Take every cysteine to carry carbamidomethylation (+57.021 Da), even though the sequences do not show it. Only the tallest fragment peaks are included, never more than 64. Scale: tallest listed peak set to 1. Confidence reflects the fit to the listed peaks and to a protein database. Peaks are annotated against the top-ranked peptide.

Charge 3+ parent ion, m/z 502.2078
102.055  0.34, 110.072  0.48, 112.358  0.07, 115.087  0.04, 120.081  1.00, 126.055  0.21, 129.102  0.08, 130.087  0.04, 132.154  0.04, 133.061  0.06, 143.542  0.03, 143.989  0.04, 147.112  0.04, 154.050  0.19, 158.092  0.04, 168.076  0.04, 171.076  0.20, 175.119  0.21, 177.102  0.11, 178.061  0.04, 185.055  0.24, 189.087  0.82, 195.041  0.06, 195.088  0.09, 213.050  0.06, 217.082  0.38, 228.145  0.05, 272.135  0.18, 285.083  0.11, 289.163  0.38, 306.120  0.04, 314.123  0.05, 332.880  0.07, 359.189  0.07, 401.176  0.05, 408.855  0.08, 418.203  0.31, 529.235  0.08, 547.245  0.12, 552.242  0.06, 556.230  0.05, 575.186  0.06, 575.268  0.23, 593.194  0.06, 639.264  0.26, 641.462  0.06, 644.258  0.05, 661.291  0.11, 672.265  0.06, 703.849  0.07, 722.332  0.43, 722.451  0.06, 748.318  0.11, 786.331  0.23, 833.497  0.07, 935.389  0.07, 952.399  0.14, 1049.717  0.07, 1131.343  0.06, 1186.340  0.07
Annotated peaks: 102.055 (imm(E)), 110.072 (imm(H)), 120.081 (imm(F)), 158.092 (y1-17), 175.119 (y1), 213.050 (b2-17), 272.135 (y2-17), 289.163 (y2), 401.176 (y3-17), 418.203 (y3), 529.235 (y4-18), 547.245 (y4), 593.194 (b6-17), 644.258 (y5-17), 661.291 (y5), 748.318 (y6), 935.389 (y8-17), 952.399 (y8)
Hits:
#1 DNEGHGFSNEENR (almost certain)
Chemical formula: C59H85N21O26
Monoisotopic mass: 1503.5975 Da
Precursor error: +2.7 ppm
Protein: Peptidase S9 prolyl oligopeptidase active sitedomain-containing protein (TPE_2272, S6A4T1)
Residues: 605-617
Neutral mass: 1503.602 Da
Stretches of unproven order: D1-H5, G6-F7

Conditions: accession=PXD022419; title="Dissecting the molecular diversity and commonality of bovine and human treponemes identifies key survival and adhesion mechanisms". Sample details: organism: Treponema pedis; material: cell pellet. The protease used was trypsin. The mass spectrometer was Q Exactive.